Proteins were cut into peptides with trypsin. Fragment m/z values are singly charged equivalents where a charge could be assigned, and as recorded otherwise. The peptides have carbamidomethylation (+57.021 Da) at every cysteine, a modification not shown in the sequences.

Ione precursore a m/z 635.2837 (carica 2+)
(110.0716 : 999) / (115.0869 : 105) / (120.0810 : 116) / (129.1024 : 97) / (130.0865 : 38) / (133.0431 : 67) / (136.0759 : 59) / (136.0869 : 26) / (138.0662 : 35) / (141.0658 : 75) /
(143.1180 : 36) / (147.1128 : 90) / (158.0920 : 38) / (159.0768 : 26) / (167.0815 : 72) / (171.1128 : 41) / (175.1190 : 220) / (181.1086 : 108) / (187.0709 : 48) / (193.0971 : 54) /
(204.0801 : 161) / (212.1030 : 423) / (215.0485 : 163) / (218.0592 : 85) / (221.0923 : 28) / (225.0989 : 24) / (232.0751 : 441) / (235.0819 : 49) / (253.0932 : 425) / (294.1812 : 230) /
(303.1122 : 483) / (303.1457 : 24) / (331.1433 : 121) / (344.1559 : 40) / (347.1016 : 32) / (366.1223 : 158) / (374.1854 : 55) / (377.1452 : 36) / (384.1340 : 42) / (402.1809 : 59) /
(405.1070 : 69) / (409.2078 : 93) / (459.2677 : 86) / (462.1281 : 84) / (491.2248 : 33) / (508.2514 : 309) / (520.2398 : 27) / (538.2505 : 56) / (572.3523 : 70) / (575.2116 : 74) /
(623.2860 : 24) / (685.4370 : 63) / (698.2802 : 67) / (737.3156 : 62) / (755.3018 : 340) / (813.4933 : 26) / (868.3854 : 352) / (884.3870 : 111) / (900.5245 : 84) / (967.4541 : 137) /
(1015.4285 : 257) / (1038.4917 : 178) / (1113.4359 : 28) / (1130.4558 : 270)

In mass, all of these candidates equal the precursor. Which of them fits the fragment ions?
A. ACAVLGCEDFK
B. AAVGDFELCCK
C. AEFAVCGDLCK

Best fit: A
b and y ion matches: 12 for A, 1 for B and 1 for C.

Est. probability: 0.99
Fragment ions:
303.11: b(3)
232.08: b(2)
868.39: y(7)
755.30: y(6)
294.18: y(2)
1038.49: y(9)
204.08: a(2)
967.45: y(8)
331.14: CAV internal
120.08: imm F
129.10: y(1)-H2O
409.21: y(3)
147.11: y(1)
462.13: GCED internal
405.11: CED internal
133.04: imm C(cam)
698.28: y(5)
402.18: b(4)
538.25: y(4)
374.19: a(4)
130.09: y(1)-NH3
347.10: GCE internal
520.24: y(4)-H2O